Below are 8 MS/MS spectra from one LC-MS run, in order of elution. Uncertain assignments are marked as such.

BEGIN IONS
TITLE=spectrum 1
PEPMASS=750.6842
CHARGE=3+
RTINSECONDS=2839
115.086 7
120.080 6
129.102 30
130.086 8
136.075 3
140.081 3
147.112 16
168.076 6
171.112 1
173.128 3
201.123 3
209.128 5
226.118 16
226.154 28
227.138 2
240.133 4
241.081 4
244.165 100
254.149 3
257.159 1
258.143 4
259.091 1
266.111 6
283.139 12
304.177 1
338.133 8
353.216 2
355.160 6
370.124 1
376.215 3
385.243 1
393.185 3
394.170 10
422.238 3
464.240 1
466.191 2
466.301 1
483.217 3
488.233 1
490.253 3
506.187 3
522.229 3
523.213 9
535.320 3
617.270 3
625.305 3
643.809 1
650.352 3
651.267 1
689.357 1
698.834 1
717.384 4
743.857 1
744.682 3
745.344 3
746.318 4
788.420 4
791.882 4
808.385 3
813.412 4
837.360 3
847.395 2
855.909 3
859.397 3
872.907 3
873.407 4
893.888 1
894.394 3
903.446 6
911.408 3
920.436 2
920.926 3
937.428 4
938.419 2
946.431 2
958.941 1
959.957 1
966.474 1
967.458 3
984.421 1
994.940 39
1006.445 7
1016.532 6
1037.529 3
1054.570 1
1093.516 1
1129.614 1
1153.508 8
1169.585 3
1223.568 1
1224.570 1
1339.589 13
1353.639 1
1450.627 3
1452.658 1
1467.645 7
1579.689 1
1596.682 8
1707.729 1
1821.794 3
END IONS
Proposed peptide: QGPQEQWFRFSIEEEDPK
How sure: 99%
Mass error: -3.6 ppm; Intensity explained: 69%
Peak labels: y1+ = 147.112, y2+ = 244.165, y4+ = 488.233, y5+ = 617.270, y6+ = 746.318, y7+ = 859.397, y8+ = 946.431, y9+ = 1093.516, y10++ = 625.305, y11++ = 698.834, y12++ = 791.882, y13++ = 855.909, y14++ = 920.436, b3+ = 283.139, y1-H2O+ = 129.102, y1-NH3+ = 130.086, y2-H2O+ = 226.154, y2-NH3+ = 227.138, y13-NH3++ = 847.395, y14-H2O++ = 911.408, b2-H2O+ = 168.076, b3-NH3+ = 266.111, b4-H2O+ = 393.185, b4-NH3+ = 394.170, b5-H2O+ = 522.229, b5-NH3+ = 523.213, b6-NH3+ = 651.267, b7-NH3+ = 837.360, b8-NH3+ = 984.421, b10-H2O++ = 643.809, b12-H2O++ = 743.857, b13-H2O++ = 808.385, b14-H2O++ = 872.907, b14-NH3++ = 873.407, b15-H2O++ = 937.428, b16-H2O++ = 994.940, p-H2O+++ = 744.682, internal-SI-CO = 173.128, internal-SI = 201.123, internal-PQ = 226.118, internal-EE-H2O = 241.081, internal-EE = 259.091, internal-FR = 304.177, internal-PQE = 355.160, internal-PQEQ = 483.217, internal-WFR = 490.253, imm(F) = 120.080

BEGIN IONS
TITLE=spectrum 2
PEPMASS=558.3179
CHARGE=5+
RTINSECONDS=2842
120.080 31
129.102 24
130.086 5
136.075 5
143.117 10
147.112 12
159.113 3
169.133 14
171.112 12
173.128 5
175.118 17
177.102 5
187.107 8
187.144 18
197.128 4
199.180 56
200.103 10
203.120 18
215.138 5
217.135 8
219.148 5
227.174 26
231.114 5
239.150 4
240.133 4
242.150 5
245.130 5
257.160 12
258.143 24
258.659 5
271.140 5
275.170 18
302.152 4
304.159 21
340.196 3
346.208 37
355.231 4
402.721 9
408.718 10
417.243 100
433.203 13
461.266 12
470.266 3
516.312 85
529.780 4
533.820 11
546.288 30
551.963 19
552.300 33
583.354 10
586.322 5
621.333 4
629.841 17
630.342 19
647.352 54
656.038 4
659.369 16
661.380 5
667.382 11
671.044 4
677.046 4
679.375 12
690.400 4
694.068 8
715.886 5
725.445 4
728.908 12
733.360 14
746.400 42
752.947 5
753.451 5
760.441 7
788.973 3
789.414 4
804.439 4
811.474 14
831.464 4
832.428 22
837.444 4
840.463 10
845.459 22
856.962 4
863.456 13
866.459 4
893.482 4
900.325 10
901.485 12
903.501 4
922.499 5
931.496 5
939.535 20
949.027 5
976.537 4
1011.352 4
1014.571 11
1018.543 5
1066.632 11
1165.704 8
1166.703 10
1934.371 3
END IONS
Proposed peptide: ILQGGRVKVDVPNKFGFTALMVAAQK
How sure: 99%
Mass error: -3.5 ppm; Intensity explained: 53%
Peak labels: y1+ = 147.112, y2+ = 275.170, y3+ = 346.208, y4+ = 417.243, y5+ = 516.312, y5++ = 258.659, y6+ = 647.352, y7+ = 760.441, y8+ = 831.464, b2+ = 227.174, b3+ = 355.231, b10+ = 1066.632, b10++ = 533.820, b11+ = 1165.704, b11++ = 583.354, b14++ = 752.947, b19++ = 1014.571, y1-H2O+ = 129.102, y1-NH3+ = 130.086, y2-H2O+ = 257.160, y2-NH3+ = 258.143, a2+ = 199.180, internal-VA-CO = 143.117, internal-VP-CO = 169.133, internal-VA = 171.112, internal-VP = 197.128, internal-AQ = 200.103, internal-MV-CO = 203.120, internal-LM-CO = 217.135, internal-MV = 231.114, internal-LQ = 242.150, internal-LM = 245.130, internal-AAQ = 271.140, internal-MVA = 302.152, internal-PNK = 340.196, imm(F) = 120.080, b14++ iso1 = 753.451, b11+ iso1 = 1166.703

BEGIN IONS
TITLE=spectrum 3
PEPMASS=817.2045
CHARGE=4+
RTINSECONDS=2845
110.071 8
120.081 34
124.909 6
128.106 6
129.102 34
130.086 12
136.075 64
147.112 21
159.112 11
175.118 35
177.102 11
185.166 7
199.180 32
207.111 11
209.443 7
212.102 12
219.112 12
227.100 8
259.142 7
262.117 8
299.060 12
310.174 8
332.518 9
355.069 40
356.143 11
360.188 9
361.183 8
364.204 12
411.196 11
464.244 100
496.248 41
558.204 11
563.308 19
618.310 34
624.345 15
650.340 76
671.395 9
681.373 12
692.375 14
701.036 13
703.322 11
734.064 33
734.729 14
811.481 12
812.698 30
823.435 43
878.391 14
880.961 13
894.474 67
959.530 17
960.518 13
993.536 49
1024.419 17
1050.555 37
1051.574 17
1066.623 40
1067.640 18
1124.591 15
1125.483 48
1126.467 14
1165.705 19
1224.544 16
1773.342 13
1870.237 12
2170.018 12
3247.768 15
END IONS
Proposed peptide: ILQGGRVKVDVPNKFGFTALMVAAQKGYTR as its M+1 isotope
How sure: 90%
Intensity explained: 38%
Peak labels: y1+ = 175.118, y4+ = 496.248, y5+ = 624.345, y7+ = 823.435, y8+ = 894.474, y9+ = 993.536, y10+ = 1124.591, y16++ = 880.961, y19++ = 1050.555, b10+ = 1066.623, b11+ = 1165.705, y2-NH3+ = 259.142, a2+ = 199.180, p-NH3++++ = 812.698, imm(F) = 120.081, imm(Y) = 136.075

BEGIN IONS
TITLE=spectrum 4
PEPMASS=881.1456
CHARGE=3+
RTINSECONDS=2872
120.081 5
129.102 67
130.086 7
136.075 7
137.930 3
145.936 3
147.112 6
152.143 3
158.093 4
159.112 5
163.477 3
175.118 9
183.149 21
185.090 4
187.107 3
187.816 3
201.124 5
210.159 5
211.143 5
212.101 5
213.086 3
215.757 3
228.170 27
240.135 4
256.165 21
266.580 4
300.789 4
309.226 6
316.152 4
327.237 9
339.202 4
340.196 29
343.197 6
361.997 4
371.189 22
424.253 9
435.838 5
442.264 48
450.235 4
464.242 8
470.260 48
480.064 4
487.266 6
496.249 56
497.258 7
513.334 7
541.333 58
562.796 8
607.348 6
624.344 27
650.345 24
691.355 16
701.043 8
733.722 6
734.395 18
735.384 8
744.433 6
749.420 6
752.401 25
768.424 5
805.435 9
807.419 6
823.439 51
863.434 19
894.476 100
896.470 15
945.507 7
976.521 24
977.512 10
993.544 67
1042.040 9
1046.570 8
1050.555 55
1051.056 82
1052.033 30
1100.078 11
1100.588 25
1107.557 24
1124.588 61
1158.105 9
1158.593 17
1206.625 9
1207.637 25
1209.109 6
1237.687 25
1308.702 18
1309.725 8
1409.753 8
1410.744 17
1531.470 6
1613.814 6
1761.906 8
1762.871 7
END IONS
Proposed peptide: VKVDVPNKFGFTALMVAAQKGYTR as its M+1 isotope
How sure: 80%
Alternatives: VKVDVPN[Deamidated]KFGFTALMVAAQKGYTR (10%)
The 1 Da shift has two readings: isotope or deamidation.
Peak labels, taking the likeliest candidate: y1+ = 175.118, y4+ = 496.249, y5+ = 624.344, y6+ = 752.401, y7+ = 823.439, y8+ = 894.476, y9+ = 993.544, y10+ = 1124.588, y10++ = 562.796, y12+ = 1308.702, y13+ = 1409.753, y15++ = 807.419, y19++ = 1050.555, y20++ = 1100.078, b2+ = 228.170, b3+ = 327.237, b4+ = 442.264, b5+ = 541.333, y1-NH3+ = 158.093, y6-H2O+ = 734.395, y7-H2O+ = 805.435, y9-NH3+ = 976.521, y10-NH3+ = 1107.557, y19-NH3++ = 1042.040, b2-H2O+ = 210.159, b2-NH3+ = 211.143, b3-H2O+ = 309.226, b4-H2O+ = 424.253, a5+ = 513.334, internal-PN = 212.101, internal-PNK = 340.196, internal-KVD = 343.197, internal-KGYT = 450.235, internal-PNKF = 487.266, internal-PNKFGF = 691.355, imm(F) = 120.081, imm(Y) = 136.075, y19++ iso1 = 1051.056, y20++ iso1 = 1100.588

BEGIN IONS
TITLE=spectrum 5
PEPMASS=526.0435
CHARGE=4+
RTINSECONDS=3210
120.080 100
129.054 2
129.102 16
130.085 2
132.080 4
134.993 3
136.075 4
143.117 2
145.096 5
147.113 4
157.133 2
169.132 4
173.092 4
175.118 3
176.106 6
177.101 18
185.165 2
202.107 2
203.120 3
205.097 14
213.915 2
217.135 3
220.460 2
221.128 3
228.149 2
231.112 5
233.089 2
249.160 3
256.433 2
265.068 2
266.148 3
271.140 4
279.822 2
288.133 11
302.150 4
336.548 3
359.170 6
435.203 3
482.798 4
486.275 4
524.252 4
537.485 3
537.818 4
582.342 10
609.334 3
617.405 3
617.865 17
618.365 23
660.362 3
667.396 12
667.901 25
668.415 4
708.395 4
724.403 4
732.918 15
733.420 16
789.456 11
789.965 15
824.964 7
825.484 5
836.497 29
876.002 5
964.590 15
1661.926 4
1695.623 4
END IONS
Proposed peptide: FGFTALMVAAQKGYTRLVK
How sure: 99%
Mass error: -5.0 ppm; Intensity explained: 69%
Peak labels: y1+ = 147.113, y7+ = 836.497, y8+ = 964.590, y8++ = 482.798, y10++ = 582.342, y11++ = 617.865, y12++ = 667.396, y13++ = 732.918, y14++ = 789.456, b2+ = 205.097, b5+ = 524.252, y1-H2O+ = 129.102, y1-NH3+ = 130.085, y9-H2O++ = 537.818, y13-NH3++ = 724.403, b4-H2O+ = 435.203, a2+ = 177.101, internal-TA-CO = 145.096, internal-TA = 173.092, internal-AAQ = 271.140, internal-MVA = 302.150, imm(F) = 120.080, imm(Y) = 136.075, y11++ iso1 = 618.365, y13++ iso1 = 733.420, y14++ iso1 = 789.965

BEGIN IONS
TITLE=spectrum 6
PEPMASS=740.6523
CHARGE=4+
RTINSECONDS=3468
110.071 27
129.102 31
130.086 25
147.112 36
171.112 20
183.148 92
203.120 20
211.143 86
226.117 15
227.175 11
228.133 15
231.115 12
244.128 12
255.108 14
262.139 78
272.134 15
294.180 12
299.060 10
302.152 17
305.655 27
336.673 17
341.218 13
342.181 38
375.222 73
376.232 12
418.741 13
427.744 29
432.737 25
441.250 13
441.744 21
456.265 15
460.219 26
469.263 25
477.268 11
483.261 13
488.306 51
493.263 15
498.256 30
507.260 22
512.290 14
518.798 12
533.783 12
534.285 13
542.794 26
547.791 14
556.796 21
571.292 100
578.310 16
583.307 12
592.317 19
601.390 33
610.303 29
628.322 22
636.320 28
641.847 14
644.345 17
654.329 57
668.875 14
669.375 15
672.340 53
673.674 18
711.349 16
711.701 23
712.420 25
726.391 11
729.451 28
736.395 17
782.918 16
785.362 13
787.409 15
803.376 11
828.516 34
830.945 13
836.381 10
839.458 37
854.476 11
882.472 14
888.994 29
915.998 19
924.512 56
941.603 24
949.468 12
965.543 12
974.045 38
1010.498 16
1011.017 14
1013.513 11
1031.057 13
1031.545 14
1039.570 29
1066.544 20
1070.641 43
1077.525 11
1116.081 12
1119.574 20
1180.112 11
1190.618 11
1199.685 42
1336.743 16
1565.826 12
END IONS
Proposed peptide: DRNGKTPLMVAVLNNHEELVQLLLDK
How sure: 99%
Mass error: -5.4 ppm; Intensity explained: 75%
Peak labels: y1+ = 147.112, y2+ = 262.139, y3+ = 375.222, y4+ = 488.306, y5+ = 601.390, y6+ = 729.451, y7+ = 828.516, y8+ = 941.603, y9+ = 1070.641, y10+ = 1199.685, y11+ = 1336.743, y11++ = 668.875, y13++ = 782.918, y14++ = 839.458, y15++ = 888.994, y16++ = 924.512, y17++ = 974.045, y18++ = 1039.570, b2+ = 272.134, b5+ = 571.292, b6+ = 672.340, b6++ = 336.673, b8+ = 882.472, b8++ = 441.744, b9+ = 1013.513, b9++ = 507.260, b10++ = 556.796, b11++ = 592.317, b12++ = 641.847, b18+++ = 673.674, b19++ = 1066.544, b20++ = 1116.081, b21++ = 1180.112, y1-H2O+ = 129.102, y1-NH3+ = 130.086, y2-H2O+ = 244.128, y6-NH3+ = 712.420, y14-NH3++ = 830.945, y16-NH3++ = 915.998, y18-NH3++ = 1031.057, b2-NH3+ = 255.108, b6-H2O+ = 654.329, b8-H2O++ = 432.737, b9-H2O++ = 498.256, b10-H2O++ = 547.791, b11-H2O++ = 583.307, a6+ = 644.345, a8+ = 854.476, p-NH3++++ = 736.395, internal-VA = 171.112, internal-PL-CO = 183.148, internal-MV-CO = 203.120, internal-PL = 211.143, internal-LL = 227.175, internal-LN = 228.133, internal-MV = 231.115, internal-MVA = 302.152, internal-LVQ = 341.218, internal-PLM = 342.181, internal-PLMV = 441.250, internal-RNGK = 456.265, internal-PLMVA = 512.290, imm(H) = 110.071, y11++ iso1 = 669.375

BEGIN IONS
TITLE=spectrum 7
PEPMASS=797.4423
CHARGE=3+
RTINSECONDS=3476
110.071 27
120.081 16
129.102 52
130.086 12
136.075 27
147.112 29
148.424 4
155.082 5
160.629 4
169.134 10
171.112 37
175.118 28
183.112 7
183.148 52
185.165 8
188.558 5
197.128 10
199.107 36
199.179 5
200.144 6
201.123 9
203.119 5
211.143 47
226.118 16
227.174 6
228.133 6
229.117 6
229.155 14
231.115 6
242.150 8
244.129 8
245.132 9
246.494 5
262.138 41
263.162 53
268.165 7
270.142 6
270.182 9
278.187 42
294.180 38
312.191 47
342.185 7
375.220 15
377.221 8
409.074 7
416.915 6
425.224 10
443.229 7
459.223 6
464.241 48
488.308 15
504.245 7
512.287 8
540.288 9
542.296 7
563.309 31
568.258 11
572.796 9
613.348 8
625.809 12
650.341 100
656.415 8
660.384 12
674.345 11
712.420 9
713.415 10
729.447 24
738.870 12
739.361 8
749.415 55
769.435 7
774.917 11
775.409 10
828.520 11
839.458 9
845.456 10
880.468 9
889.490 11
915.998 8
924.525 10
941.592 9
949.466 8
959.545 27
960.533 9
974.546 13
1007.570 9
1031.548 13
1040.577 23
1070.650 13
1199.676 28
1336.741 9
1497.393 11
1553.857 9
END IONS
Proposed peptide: TPLMVAVLNNHEELVQLLLDK as its M+1 isotope
How sure: 90%
Intensity explained: 36%
Peak labels: y1+ = 147.112, y2+ = 262.138, y3+ = 375.220, y4+ = 488.308, y6+ = 729.447, y7+ = 828.520, y8+ = 941.592, y9+ = 1070.650, y10+ = 1199.676, y11+ = 1336.741, y14++ = 839.458, y16++ = 924.525, b2+ = 199.107, b3+ = 312.191, b4+ = 443.229, b5+ = 542.296, b6+ = 613.348, b7+ = 712.420, y1-H2O+ = 129.102, y1-NH3+ = 130.086, y2-H2O+ = 244.129, y15-NH3++ = 880.468, y16-NH3++ = 915.998, b3-H2O+ = 294.180, b4-H2O+ = 425.224, a2+ = 171.112, internal-VAV = 270.182, internal-PLM = 342.185, internal-PLMVA = 512.287, imm(H) = 110.071

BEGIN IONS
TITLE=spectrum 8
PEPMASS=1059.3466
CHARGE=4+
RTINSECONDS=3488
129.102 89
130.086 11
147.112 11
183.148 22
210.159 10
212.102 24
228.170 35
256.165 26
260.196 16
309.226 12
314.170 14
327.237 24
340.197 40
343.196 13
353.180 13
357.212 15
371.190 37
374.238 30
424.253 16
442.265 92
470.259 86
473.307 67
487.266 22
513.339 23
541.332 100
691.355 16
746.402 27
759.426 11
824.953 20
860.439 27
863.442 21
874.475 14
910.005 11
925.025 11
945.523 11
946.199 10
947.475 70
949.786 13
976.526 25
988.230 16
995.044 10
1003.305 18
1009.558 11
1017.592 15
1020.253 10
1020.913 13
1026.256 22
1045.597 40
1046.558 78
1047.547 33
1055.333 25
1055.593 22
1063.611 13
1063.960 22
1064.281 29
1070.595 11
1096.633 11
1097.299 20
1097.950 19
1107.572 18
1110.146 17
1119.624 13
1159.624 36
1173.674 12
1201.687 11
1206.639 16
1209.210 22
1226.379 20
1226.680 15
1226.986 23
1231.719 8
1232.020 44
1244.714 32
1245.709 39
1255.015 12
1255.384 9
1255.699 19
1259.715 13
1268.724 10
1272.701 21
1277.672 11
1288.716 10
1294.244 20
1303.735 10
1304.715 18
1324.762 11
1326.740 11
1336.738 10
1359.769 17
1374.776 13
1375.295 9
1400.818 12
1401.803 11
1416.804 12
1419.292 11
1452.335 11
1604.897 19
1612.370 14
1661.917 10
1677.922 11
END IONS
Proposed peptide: VKVDVPNKFGFTALMVAAQKGYTRLVKILVSNGTDVNLK
How sure: 99%
Mass error: -3.3 ppm; Intensity explained: 50%
Peak labels: y1+ = 147.112, y2+ = 260.196, y3+ = 374.238, y4+ = 473.307, y7+ = 746.402, y8+ = 860.439, y9+ = 947.475, y11+ = 1159.624, y12+ = 1272.701, y13+ = 1400.818, y19++ = 1045.597, y21++ = 1173.674, y23++ = 1244.714, y24++ = 1294.244, y25++ = 1359.769, y31++ = 1677.922, y34+++ = 1232.020, b2+ = 228.170, b3+ = 327.237, b4+ = 442.265, b5+ = 541.332, b9+++ = 343.196, b26+++ = 945.523, b27+++ = 988.230, b29+++ = 1063.611, b30+++ = 1096.633, y1-H2O+ = 129.102, y1-NH3+ = 130.086, y3-NH3+ = 357.212, y12-NH3+ = 1255.699, b2-H2O+ = 210.159, b3-H2O+ = 309.226, b4-H2O+ = 424.253, a5+ = 513.339, internal-PN = 212.102, internal-VDV = 314.170, internal-PNK = 340.197, internal-PNKF = 487.266, internal-PNKFGF = 691.355

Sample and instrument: Material from Homo sapiens was analysed. The digesting enzyme was trypsin. The fragmentation method was HCD.